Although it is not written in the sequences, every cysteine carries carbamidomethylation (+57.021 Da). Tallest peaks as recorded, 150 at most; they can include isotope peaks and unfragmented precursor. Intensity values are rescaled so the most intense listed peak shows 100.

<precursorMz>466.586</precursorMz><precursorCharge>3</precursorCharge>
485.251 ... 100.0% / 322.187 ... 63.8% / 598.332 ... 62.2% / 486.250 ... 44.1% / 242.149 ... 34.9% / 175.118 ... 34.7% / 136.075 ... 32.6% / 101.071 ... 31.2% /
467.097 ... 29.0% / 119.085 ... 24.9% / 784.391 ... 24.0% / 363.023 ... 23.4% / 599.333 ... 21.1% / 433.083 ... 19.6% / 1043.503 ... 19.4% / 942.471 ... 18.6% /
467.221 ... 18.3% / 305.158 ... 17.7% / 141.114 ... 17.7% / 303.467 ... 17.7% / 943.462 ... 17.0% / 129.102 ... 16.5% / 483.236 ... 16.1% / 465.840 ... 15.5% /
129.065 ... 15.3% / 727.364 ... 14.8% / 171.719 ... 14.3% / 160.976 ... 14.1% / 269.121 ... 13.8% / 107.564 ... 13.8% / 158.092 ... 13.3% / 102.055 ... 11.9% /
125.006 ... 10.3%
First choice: GAILTGTGEIYFR (confidence 99%)
Bonds covered: 10 of 12
Protein match: Oligopeptide ABC transporter (Binding lipoprotein) (BATR1942_03350, A0ABM5LUU7)
Residues: 528-540
Neutral mass: 1396.736 Da
Peak assignments: 175.118 y1, 322.187 y2, 485.251 y3, 598.332 y4, 727.364 y5, 784.391 y6, 942.471 y8, 1043.503 y9, 129.065 b2, 242.149 b3, 158.092 y1-NH3, 305.158 y2-NH3, 101.071 a2, 102.055 E immonium, 136.075 Y immonium, 486.250 y3 isotope, 599.333 y4 isotope

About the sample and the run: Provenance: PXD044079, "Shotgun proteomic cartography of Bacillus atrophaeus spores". Sample source (organism): Bacillus atrophaeus ATCC 9372. Sample conditions: strain: ATCC 9372; material: spores; extract: SDS-PAGE single band, trypsin digest. For digestion, trypsin was used. The measurements were made on Q Exactive HF.